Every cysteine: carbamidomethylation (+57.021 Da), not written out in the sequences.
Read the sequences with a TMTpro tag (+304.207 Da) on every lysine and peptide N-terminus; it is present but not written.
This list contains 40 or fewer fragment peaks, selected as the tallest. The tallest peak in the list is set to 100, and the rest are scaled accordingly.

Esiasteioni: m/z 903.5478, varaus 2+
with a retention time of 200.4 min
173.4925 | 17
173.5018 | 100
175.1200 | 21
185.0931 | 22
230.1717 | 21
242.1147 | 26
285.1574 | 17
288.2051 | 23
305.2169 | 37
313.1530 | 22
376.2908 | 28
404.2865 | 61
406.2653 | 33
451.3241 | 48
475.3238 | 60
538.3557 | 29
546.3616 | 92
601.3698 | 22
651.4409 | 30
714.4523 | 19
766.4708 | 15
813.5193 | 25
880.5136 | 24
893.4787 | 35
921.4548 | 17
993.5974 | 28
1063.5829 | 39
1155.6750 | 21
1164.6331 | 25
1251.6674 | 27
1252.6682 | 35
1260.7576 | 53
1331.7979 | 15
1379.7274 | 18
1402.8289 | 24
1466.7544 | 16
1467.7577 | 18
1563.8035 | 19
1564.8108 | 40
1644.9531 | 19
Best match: VAAPAVLNDISK
Match confidence: 90%
Mods: only the fixed ones
Chemical formula: C69[13C]14H142N16[15N]4O23
Monoisotopic mass: 1805.0908 Da
Precursor error: -5.4 ppm
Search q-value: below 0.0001
From protein: Protein PRRC2C (Prrc2c, Q3TLH4)
Neutral mass: 1805.081 Da
Stretches of unproven order: P4-A5
Assignments: 546.3616: b3, 404.2865: b1, 475.3238: b2, 1260.7576: y9, 451.3241: y1, 305.2169: cleaved tag, 651.4409: y3, 538.3557: y2, 376.2908: a1, 993.5974: y6, 813.5193: b6, 1402.8289: y11, 880.5136: y5, 1155.6750: b9, 714.4523: b5, 766.4708: y4, 1331.7979: y10

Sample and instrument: The sample was sourced from Mus musculus. The protease used was trypsin. MS2 spectra: HCD, acquired on Orbitrap Fusion.